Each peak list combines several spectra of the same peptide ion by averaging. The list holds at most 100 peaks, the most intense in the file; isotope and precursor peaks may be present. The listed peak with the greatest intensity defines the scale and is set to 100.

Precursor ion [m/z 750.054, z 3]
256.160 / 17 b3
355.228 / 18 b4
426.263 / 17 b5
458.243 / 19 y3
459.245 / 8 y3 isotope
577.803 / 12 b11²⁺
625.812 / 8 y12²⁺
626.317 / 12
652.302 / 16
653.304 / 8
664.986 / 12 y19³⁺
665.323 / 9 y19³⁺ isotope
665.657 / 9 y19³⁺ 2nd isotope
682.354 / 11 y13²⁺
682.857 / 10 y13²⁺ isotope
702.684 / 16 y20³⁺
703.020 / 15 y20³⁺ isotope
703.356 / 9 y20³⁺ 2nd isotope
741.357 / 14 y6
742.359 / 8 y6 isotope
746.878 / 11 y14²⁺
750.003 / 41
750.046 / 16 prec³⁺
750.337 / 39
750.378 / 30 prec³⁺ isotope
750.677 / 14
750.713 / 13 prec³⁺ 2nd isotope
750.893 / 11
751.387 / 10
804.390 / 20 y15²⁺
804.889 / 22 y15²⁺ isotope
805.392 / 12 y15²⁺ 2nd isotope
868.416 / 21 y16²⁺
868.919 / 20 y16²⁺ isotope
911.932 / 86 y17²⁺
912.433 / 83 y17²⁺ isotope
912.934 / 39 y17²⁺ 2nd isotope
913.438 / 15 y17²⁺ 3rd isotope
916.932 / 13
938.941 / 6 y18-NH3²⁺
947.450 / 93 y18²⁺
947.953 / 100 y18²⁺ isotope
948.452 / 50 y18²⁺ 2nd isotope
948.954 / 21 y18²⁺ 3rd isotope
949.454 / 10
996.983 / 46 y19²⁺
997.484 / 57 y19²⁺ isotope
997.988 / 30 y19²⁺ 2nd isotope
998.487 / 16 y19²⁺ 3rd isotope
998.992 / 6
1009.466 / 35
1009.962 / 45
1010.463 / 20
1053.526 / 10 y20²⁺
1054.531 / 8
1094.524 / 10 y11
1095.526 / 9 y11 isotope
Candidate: AAIVASQDELRPGGAAPADPWR (99%)
Molecular formula: C98H154N30O31
Calculated monoisotopic mass: 2247.1396 Da
Share of listed intensity explained: 79%

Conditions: Sample organism: Zea mays. MS/MS fragmentation: CID.